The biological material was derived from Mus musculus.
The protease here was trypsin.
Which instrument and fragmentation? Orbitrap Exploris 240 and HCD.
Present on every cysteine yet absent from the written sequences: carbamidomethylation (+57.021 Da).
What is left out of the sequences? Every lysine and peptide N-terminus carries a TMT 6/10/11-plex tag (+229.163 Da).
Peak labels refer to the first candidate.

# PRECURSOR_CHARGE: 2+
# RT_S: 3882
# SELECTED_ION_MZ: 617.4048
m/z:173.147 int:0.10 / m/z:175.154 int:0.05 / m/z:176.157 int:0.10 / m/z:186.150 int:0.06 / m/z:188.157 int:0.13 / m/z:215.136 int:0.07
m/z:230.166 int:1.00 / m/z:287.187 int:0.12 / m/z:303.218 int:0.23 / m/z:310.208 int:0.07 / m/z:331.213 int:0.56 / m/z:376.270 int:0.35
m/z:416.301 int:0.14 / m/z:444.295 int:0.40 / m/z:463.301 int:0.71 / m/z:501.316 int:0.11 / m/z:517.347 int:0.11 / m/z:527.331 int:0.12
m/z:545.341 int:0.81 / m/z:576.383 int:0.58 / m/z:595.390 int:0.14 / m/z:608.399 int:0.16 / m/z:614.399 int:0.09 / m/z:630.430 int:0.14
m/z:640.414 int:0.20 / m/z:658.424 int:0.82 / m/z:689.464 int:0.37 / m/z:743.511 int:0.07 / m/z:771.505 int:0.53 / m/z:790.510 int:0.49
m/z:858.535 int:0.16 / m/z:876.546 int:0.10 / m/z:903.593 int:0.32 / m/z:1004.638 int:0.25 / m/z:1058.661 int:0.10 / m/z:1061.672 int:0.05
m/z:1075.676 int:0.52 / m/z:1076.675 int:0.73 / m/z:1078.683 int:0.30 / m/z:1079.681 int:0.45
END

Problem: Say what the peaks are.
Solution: 215.136: LT internal, 230.166: tag ion, 303.218: a1, 331.213: b1, 376.270: y1, 416.301: a2, 444.295: b2, 463.301: y2, 517.347: a3, 527.331: b3-H2O, 545.341: b3, 576.383: y3, 608.399: prec-H2O(2+), 630.430: a4, 640.414: b4-H2O, 658.424: b4, 689.464: y4, 743.511: a5, 771.505: b5, 790.510: y5, 858.535: b6, 903.593: y6

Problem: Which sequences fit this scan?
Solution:
1. TLTLISK - highly likely, 90%
2. TLTLLSK - less likely, 10%